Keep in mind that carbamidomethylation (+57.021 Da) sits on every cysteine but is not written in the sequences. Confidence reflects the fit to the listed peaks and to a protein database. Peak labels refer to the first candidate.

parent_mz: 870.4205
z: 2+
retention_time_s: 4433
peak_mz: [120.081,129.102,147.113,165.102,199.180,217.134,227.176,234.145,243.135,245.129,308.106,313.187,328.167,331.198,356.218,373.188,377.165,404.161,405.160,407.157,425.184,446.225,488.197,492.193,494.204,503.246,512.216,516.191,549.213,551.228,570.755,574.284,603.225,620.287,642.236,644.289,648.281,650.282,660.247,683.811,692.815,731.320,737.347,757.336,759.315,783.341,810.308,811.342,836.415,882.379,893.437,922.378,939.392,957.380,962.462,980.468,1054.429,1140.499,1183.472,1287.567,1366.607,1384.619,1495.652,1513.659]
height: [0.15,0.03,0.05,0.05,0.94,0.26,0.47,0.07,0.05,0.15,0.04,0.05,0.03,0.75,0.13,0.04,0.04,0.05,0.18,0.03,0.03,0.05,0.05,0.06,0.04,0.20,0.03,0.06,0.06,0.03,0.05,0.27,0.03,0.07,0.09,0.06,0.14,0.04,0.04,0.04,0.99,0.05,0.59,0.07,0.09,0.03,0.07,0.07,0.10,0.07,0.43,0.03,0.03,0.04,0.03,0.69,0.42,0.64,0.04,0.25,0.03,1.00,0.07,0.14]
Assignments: 147.113 -> y1 +K | 234.145 -> y2 +S | 331.198 -> y3 +P | 446.225 -> y4 +D | 503.246 -> y5 +G | 574.284 -> y6 +A | 737.347 -> y7 +Y | 836.415 -> y8 +V | 893.437 -> y9 +G | 980.468 -> y10 +S | 1140.499 -> y11 +C | 570.755 -> y11++ | 1287.567 -> y12 +F | 644.289 -> y12++ | 1384.619 -> y13 +P | 692.815 -> y13++ | 1513.659 -> y14 +E | 757.336 -> y14++ | 227.176 -> b2 +LI | 356.218 -> b3 +E | 129.102 -> y1-H2O | 313.187 -> y3-H2O | 962.462 -> y10-H2O | 1366.607 -> y13-H2O | 683.811 -> y13-H2O++ | 1495.652 -> y14-H2O | 199.180 -> a2 | 217.134 -> internal PF-CO | 243.135 -> internal IE | 245.129 -> internal PF | 308.106 -> internal FC | 404.161 -> internal CSGV | 405.160 -> internal PFC | 407.157 -> internal YAGD | 492.193 -> internal PFCS | 549.213 -> internal PFCSG | 648.281 -> internal PFCSGV | 120.081 -> imm. F
Call: LIEPFCSGVYAGDPSK, 99%
Molecular formula: C78H118N18O25S | Bonds covered: 14 of 15 | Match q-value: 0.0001 | Protein: Protoporphyrinogen oxidase (KIW84_064321, A0A9D5A5Z7) | Taxon: Pisum sativum | Residues whose order the peaks leave open: none

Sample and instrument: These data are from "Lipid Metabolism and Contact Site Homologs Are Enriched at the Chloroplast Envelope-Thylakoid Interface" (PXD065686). The sample material stems from Lathyrus oleraceus. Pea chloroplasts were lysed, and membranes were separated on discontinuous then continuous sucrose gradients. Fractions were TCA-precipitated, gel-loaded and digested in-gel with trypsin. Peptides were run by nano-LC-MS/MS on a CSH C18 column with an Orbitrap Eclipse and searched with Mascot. Recorded for this sample: material: chloroplast membrane fraction; extract: sucrose gradient membrane fraction, in-gel tryptic digest. Protease for the digest: trypsin. The spectra were recorded on Orbitrap Eclipse.